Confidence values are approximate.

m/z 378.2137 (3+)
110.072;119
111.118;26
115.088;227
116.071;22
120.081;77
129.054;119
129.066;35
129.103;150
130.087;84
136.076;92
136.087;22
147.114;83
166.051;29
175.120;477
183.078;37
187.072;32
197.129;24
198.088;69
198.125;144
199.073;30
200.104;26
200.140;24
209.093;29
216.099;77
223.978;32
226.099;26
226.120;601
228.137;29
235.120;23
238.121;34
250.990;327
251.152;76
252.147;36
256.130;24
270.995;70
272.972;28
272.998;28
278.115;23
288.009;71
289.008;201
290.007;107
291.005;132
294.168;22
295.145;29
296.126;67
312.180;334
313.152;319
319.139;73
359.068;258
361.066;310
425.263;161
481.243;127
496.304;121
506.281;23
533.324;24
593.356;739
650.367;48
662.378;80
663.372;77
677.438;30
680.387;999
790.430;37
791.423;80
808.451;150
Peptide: GGIPQSPALHR [0.99]
Mods: none
Theoretical neutral mass: 1131.6149 Da
Error: +3.9 ppm
Species: Homo sapiens
Peak identities: 110.072 = immonium H; 175.120 = y1; 198.088 = internal-QS-18; 198.125 = internal-PQ-28; 200.140 = a3; 216.099 = internal-QS; 226.120 = internal-PQ; 228.137 = b3; 238.121 = internal-SPA-18; 251.152 = internal-LH; 256.130 = internal-SPA; 294.168 = y2-18; 295.145 = internal-PQS-18; 312.180 = y2; 313.152 = internal-PQS; 425.263 = y3; 481.243 = internal-PQSPA; 496.304 = y4; 593.356 = y5; 662.378 = y6-18; 680.387 = y6; 790.430 = y7-18; 791.423 = y7-17; 808.451 = y7

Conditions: The sample under study is from Homo sapiens. Digestion protease: trypsin. Fragmentation technique: HCD.